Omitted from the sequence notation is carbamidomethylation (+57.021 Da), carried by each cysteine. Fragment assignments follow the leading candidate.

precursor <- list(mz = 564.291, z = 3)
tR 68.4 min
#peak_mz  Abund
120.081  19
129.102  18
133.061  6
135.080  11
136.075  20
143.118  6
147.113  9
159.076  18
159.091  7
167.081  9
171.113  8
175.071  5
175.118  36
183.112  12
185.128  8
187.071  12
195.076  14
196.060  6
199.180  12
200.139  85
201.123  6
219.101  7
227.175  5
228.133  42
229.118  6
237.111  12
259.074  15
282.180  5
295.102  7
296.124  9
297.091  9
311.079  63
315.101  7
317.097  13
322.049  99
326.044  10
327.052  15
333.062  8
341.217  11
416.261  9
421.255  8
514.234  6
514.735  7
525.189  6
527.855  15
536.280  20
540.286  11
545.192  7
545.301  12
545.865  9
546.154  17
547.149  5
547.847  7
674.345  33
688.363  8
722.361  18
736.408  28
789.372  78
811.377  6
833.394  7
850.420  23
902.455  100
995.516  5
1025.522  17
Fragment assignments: 175.118 (y1) | 540.286 (y4) | 736.408 (y6) | 175.071 (a2) | 120.081 (immonium F)
Peptide candidates:
  DSQQFHLVPVHLDR (prob. 0.60)

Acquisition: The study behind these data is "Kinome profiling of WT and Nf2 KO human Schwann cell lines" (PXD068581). Taxonomy: Homo sapiens. The proteins underwent trypsin digestion. Precursors were fragmented using HCD; instrument: Q Exactive HF.